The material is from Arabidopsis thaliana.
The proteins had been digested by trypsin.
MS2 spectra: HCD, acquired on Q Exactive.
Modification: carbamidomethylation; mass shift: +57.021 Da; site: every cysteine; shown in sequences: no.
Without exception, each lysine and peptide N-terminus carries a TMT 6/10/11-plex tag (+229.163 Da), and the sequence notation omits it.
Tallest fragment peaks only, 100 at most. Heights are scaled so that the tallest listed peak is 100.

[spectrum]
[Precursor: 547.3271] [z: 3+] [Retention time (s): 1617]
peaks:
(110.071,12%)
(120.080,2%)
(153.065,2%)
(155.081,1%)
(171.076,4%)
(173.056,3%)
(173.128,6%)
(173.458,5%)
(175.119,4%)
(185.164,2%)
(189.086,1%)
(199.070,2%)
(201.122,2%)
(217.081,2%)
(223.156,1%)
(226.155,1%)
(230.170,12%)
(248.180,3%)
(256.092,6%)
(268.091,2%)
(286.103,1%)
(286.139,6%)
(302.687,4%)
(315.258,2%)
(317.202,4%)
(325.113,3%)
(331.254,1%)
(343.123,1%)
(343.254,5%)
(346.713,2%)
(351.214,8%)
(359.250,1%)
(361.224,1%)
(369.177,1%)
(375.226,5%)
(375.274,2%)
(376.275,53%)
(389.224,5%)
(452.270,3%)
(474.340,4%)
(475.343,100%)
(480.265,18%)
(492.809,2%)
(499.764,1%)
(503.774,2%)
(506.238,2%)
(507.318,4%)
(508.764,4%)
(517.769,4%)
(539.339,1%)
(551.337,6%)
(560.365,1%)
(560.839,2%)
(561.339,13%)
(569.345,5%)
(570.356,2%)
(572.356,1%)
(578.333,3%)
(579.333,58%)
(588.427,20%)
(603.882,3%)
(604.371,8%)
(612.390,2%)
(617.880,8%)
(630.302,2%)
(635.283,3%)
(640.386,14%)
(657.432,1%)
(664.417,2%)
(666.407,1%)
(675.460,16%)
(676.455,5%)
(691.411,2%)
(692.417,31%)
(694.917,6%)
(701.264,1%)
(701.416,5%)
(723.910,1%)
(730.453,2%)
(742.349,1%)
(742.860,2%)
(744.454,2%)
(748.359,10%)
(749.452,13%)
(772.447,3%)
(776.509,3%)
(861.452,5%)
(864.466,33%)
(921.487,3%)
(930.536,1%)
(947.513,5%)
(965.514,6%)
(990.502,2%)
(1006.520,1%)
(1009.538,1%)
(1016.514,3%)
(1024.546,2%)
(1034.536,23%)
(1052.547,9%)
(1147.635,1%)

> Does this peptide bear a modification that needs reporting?
The answer is no.

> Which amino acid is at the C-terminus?
The residue is lysine (K).

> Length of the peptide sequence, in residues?
Its length is 11 residues.

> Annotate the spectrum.
y1 = 376.28 | y2 = 475.34 | y3 = 588.43 | y4 = 675.46 | y5 = 776.51 | b1 = 317.20 | b2 = 480.27 | b3 = 579.33 | b4 = 692.42 | b6 = 864.47 | b7 = 965.51 | b8 = 1052.55 | y1-17 = 359.25 | y7-18 = 930.54 | b8-18 = 1034.54 | a2 = 452.27 | a3 = 551.34 | a8 = 1024.55 | internal TS-18 = 171.08 | internal GD = 173.06 | internal SI-28 = 173.13 | internal TS = 189.09 | internal DT-18 = 199.07 | internal SI = 201.12 | internal DT = 217.08 | internal LGD = 286.14 | intact tag = 230.17

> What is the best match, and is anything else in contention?
SYVLGDTSIVK (confidence 0.99)
Looks chimeric with: IPEAHILEMAER, 3+, precursor 546.63. Ions: y1 = 175.12 | y4 = 506.24 | b3 = 569.35 | y5 = 635.28 | b4 = 640.39 | y7 = 861.45